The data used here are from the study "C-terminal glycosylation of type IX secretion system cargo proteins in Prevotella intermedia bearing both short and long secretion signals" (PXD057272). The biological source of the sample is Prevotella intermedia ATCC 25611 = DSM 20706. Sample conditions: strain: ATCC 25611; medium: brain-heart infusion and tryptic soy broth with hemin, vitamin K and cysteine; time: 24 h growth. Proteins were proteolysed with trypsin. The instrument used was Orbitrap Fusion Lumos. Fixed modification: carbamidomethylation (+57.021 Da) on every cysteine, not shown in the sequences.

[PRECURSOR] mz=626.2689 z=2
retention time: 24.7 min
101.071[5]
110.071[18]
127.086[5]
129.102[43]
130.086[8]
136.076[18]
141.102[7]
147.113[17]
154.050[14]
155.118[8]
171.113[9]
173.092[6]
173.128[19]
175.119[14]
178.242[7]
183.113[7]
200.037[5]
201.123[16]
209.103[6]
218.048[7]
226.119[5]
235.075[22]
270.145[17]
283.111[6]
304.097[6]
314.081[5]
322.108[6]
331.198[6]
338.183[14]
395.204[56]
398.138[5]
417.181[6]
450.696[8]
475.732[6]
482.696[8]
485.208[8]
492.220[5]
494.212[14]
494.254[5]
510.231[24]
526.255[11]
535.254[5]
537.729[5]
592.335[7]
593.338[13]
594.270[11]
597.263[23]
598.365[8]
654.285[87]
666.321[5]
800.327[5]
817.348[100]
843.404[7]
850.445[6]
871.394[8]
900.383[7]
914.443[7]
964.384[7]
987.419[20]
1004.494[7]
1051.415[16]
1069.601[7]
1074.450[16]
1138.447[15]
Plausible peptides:
1. LSSM[Oxidation]YGSN[Deamidated]GYR (very high, 99%)
Theoretical neutral mass: 1250.5238 Da; Backbone bonds with an ion: 10 of 10; Residues the ladder does not order: none
What each peak is:
136.076 imm. Y
173.128 a2
175.119 y1
183.113 b2-H2O
201.123 b2
235.075 internal-SM[Oxidation]
270.145 b3-H2O
304.097 internal-SSM[Oxidation]-H2O
322.108 internal-SSM[Oxidation]
338.183 y2
395.204 y3
398.138 internal-SM[Oxidation]Y
417.181 b4-H2O
450.696 y8-CH4SO++
482.696 y8++
492.220 y4-H2O
510.231 y4
594.270 p-CH4SO++
597.263 y5
654.285 y6
800.327 y7-NH3
817.348 y7
900.383 y8-CH4SO
964.384 y8
987.419 y9-CH4SO
1051.415 y9
1074.450 y10-CH4SO
1138.447 y10